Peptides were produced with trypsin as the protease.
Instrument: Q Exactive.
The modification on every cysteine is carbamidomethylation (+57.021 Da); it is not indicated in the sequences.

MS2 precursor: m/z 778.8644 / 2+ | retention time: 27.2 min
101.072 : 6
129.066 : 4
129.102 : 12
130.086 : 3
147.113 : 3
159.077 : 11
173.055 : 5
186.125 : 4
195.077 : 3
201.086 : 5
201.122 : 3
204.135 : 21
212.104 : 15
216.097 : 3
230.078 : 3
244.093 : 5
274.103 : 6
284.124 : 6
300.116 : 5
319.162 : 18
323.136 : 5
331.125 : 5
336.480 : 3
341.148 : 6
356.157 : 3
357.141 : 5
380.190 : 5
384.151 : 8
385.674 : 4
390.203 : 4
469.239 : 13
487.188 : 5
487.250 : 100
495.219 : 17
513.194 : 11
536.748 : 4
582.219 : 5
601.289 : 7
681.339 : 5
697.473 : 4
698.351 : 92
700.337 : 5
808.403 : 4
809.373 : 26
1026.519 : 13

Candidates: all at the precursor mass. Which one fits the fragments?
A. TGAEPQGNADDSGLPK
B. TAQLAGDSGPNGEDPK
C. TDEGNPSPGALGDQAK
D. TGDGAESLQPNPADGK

TGDGAESLQPNPADGK, listed as D. Count the b and y ions that match: 2 for A, 1 for B, 1 for C and 11 for D.

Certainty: very high
Peaks accounted for:
| m/z | ion |
|---|---|
| 101.07 | imm Q |
| 129.07 | internal GA |
| 129.10 | y1-H2O |
| 130.09 | y1-NH3 |
| 147.11 | y1 |
| 159.08 | b2 |
| 173.06 | internal GD |
| 186.13 | y2-H2O |
| 201.09 | internal AE |
| 201.12 | internal SL |
| 204.14 | y2 |
| 212.10 | internal PN |
| 230.08 | internal GDG |
| 244.09 | internal DGA |
| 274.10 | b3 |
| 284.12 | internal PAD |
| 319.16 | y3 |
| 331.13 | b4 |
| 341.15 | internal PADG |
| 380.19 | internal PNPA |
| 384.15 | b5-H2O |
| 390.20 | y4 |
| 469.24 | y5-H2O |
| 487.25 | y5 |
| 495.22 | internal PNPAD |
| 513.19 | b6-H2O |
| 601.29 | y6 |
| 698.35 | y7 |
| 808.40 | y8-H2O |
| 809.37 | y8-NH3 |
| 1026.52 | y10 |